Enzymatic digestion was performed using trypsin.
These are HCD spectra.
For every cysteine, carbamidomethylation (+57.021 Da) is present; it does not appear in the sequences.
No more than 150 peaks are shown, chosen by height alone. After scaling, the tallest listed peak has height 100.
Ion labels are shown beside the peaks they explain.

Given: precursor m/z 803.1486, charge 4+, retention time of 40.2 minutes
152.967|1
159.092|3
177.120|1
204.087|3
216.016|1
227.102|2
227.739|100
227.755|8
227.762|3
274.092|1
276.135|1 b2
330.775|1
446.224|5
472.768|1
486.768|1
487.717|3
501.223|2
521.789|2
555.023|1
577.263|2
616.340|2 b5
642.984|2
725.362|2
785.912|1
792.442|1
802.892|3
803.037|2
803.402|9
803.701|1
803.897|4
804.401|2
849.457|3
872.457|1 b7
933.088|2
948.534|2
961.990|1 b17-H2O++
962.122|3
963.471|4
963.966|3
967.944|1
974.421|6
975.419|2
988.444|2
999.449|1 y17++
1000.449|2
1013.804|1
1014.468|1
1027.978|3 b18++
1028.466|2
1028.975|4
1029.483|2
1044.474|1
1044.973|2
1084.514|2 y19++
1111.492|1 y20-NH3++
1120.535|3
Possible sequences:
1. FQQLVQQVALGTMAHCQNLTDQLSTYSK (60%)
2. anything else (40%)